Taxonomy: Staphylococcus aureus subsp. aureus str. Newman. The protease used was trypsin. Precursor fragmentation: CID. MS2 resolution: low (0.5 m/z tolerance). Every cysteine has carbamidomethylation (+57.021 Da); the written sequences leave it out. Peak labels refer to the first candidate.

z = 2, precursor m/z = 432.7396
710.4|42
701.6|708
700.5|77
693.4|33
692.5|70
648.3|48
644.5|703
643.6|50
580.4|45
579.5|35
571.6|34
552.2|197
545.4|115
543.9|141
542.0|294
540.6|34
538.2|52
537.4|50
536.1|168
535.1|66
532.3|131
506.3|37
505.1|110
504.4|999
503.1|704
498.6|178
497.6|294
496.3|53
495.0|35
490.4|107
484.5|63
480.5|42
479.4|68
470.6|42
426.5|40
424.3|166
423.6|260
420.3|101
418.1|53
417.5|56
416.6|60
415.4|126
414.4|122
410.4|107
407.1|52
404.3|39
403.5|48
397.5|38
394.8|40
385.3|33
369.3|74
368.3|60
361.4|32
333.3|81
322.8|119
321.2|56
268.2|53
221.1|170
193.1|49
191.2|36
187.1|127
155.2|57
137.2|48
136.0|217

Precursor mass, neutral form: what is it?
863.465 Da [(m/z − 1.00728) × 2].

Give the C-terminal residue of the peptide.
Lysine, symbol K.

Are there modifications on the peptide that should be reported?
Yes. Modification list: a heavy SILAC label on K7.

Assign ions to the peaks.
- y1 +K[Label:13C(6)15N(2)], 155.2
- y2 +L, 268.2
- y3 +T, 369.3
- y4 +Q, 497.6
- y5 +F, 644.5
- y5 2+, 322.8
- y6 +G, 701.6
- b2 +YG, 221.1
- b3 +F, 368.3
- b4 +Q, 496.3
- b6 +TL, 710.4
- b5-H2O, 579.5
- b5-NH3, 580.4
- b6-H2O, 692.5

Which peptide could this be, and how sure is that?
YGFQTLK[Label:13C(6)15N(2)]
Assignment confidence: 0.99